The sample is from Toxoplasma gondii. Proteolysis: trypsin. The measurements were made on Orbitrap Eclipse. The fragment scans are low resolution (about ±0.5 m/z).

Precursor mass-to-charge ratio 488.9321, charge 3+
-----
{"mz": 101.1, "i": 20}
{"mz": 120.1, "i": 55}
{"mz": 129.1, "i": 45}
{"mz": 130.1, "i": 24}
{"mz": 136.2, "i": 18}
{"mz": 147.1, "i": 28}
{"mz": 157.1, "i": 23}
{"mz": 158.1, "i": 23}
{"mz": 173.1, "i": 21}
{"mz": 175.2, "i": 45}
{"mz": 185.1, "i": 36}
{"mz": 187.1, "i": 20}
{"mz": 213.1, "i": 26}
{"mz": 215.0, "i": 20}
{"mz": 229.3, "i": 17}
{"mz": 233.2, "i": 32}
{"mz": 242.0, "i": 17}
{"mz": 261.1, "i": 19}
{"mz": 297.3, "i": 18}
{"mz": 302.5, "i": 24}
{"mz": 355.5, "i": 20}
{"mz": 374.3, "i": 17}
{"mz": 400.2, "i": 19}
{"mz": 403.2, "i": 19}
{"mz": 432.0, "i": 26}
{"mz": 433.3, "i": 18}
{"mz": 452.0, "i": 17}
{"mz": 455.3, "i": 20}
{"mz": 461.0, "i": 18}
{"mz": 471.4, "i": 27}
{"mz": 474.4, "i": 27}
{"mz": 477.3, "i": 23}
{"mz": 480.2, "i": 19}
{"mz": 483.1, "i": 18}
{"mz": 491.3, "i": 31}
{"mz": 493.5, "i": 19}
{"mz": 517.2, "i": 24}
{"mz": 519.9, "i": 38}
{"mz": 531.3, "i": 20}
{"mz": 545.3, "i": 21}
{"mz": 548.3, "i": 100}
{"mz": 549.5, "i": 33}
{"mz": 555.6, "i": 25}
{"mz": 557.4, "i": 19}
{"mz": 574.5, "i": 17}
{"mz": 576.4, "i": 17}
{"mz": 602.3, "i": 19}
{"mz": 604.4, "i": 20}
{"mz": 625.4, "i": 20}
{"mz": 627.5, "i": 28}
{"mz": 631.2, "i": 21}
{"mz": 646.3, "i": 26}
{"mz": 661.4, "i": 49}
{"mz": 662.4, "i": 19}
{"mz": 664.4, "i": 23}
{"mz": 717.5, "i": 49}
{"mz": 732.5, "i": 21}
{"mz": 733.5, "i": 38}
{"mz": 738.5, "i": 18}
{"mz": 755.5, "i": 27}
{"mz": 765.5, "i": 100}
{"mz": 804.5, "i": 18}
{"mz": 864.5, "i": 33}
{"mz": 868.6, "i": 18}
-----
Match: KISFQEALGNTTR (99%)
Formula: C63H105N19O21; Calculated mass: 1463.7732 Da; Explained intensity: 30%; Bonds covered: 6 of 12; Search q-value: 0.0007; Protein's organism: Toxoplasma gondii; Neutral mass: 1463.774 Da
Assigned peaks:
-----
{"mz": 101.1, "i": 20} <a_1>
{"mz": 120.1, "i": 55} <immonium F>
{"mz": 129.1, "i": 45} <n/a>
{"mz": 130.1, "i": 24} <n/a>
{"mz": 136.2, "i": 18} <n/a>
{"mz": 147.1, "i": 28} <n/a>
{"mz": 157.1, "i": 23} <y_1-H2O>
{"mz": 158.1, "i": 23} <n/a>
{"mz": 173.1, "i": 21} <n/a>
{"mz": 175.2, "i": 45} <y_1>
{"mz": 185.1, "i": 36} <n/a>
{"mz": 187.1, "i": 20} <n/a>
{"mz": 213.1, "i": 26} <n/a>
{"mz": 215.0, "i": 20} <n/a>
{"mz": 229.3, "i": 17} <n/a>
{"mz": 233.2, "i": 32} <n/a>
{"mz": 242.0, "i": 17} <n/a>
{"mz": 261.1, "i": 19} <n/a>
{"mz": 297.3, "i": 18} <n/a>
{"mz": 302.5, "i": 24} <n/a>
{"mz": 355.5, "i": 20} <n/a>
{"mz": 374.3, "i": 17} <n/a>
{"mz": 400.2, "i": 19} <n/a>
{"mz": 403.2, "i": 19} <n/a>
{"mz": 432.0, "i": 26} <n/a>
{"mz": 433.3, "i": 18} <n/a>
{"mz": 452.0, "i": 17} <n/a>
{"mz": 455.3, "i": 20} <n/a>
{"mz": 461.0, "i": 18} <n/a>
{"mz": 471.4, "i": 27} <n/a>
{"mz": 474.4, "i": 27} <n/a>
{"mz": 477.3, "i": 23} <n/a>
{"mz": 480.2, "i": 19} <n/a>
{"mz": 483.1, "i": 18} <precursor-H2O^3+>
{"mz": 491.3, "i": 31} <y_4>
{"mz": 493.5, "i": 19} <n/a>
{"mz": 517.2, "i": 24} <n/a>
{"mz": 519.9, "i": 38} <n/a>
{"mz": 531.3, "i": 20} <y_5-NH3>
{"mz": 545.3, "i": 21} <n/a>
{"mz": 548.3, "i": 100} <y_5>
{"mz": 549.5, "i": 33} <y_5 M+1>
{"mz": 555.6, "i": 25} <n/a>
{"mz": 557.4, "i": 19} <n/a>
{"mz": 574.5, "i": 17} <n/a>
{"mz": 576.4, "i": 17} <a_5>
{"mz": 602.3, "i": 19} <n/a>
{"mz": 604.4, "i": 20} <b_5>
{"mz": 625.4, "i": 20} <n/a>
{"mz": 627.5, "i": 28} <n/a>
{"mz": 631.2, "i": 21} <n/a>
{"mz": 646.3, "i": 26} <n/a>
{"mz": 661.4, "i": 49} <y_6>
{"mz": 662.4, "i": 19} <y_6 M+1>
{"mz": 664.4, "i": 23} <n/a>
{"mz": 717.5, "i": 49} <n/a>
{"mz": 732.5, "i": 21} <y_7>
{"mz": 733.5, "i": 38} <b_6>
{"mz": 738.5, "i": 18} <n/a>
{"mz": 755.5, "i": 27} <n/a>
{"mz": 765.5, "i": 100} <n/a>
{"mz": 804.5, "i": 18} <b_7>
{"mz": 864.5, "i": 33} <n/a>
{"mz": 868.6, "i": 18} <n/a>
-----